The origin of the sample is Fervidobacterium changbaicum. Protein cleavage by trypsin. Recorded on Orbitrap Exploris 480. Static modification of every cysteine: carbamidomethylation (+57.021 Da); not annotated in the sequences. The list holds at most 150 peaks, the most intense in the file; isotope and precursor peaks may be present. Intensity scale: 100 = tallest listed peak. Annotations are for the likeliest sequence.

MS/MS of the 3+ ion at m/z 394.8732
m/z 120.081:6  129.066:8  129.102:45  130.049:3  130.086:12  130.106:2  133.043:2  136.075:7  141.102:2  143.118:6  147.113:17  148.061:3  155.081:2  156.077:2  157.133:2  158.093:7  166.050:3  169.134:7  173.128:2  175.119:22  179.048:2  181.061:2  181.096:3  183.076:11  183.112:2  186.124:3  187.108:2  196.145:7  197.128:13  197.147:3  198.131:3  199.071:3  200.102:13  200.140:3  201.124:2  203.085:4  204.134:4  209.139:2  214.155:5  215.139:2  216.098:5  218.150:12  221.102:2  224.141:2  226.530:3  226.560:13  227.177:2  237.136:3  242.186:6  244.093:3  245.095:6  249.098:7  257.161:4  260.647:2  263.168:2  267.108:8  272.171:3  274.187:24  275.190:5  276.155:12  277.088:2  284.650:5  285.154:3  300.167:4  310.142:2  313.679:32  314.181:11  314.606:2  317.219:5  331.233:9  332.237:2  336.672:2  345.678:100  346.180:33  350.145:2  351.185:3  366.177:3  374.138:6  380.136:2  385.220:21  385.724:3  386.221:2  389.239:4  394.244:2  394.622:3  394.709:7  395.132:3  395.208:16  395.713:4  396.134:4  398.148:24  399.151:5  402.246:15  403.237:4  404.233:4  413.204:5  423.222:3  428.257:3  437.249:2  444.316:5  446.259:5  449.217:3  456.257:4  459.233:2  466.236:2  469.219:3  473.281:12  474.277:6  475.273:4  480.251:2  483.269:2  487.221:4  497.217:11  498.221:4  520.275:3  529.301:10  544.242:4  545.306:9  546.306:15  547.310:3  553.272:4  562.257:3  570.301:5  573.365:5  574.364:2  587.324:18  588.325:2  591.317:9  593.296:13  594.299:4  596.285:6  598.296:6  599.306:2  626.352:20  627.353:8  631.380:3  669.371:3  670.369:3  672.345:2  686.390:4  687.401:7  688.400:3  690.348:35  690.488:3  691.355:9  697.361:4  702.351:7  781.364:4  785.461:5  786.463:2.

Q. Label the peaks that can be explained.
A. 175.12: y1 +R | 274.19: y2 +V | 402.25: y3 +Q | 473.28: y4 +A | 587.32: y5 +N | 686.39: y6 +V | 785.46: y7 +V | 398.15: b3 +MEH | 497.22: b4 +V | 596.29: b5 +V | 781.36: b7 +NA | 158.09: y1-NH3 | 257.16: y2-NH3 | 385.22: y3-NH3 | 456.26: y4-NH3 | 570.30: y5-NH3 | 669.37: y6-NH3 | 380.14: b3-H2O | 469.22: a4 | 285.15: int. VNA | 366.18: int. EHV | 275.19: y2 13C | 386.22: y3-NH3 13C | 399.15: b3 13C | 498.22: b4 13C | 588.33: y5 13C | 670.37: y6-NH3 13C | 786.46: y7 13C

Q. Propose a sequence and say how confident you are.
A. MEHVVNAQVR
Estimated probability: 99%
Close rivals: none in contention